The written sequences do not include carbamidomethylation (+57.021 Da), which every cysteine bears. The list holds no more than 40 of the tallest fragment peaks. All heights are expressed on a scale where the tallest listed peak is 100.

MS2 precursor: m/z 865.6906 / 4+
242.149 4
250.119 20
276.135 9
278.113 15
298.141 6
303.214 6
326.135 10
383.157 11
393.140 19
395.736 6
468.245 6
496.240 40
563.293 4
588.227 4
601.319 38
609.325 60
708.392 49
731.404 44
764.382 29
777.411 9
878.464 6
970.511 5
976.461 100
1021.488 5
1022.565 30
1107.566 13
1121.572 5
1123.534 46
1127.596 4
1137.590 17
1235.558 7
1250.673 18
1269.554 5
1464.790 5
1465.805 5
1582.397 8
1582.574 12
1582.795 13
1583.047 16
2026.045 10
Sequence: NYDVQTQSGTINISQAFQTLLDYKPTTEKR
Conf.: 0.90
Precursor error: +0.4 ppm
Matched intensity: 25%
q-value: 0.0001
Protein's organism: Schistosoma mansoni
Observed mass: 3458.733 Da
Order not shown by the fragments: N1-Y2, V4-I13, S14-L20, Y23-K24, P25-E28, K29-R30
Ions assigned:
250.119 → a2
278.113 → b2
303.214 → y2
393.140 → b3
731.404 → y6
1022.565 → y8
1137.590 → y9
1250.673 → y10
2026.045 → y17

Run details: The analysed material came from Schistosoma mansoni. Conditions of this sample: material: esophageal fragment; time: adult, 45 days after mouse infection. Proteolysis: trypsin.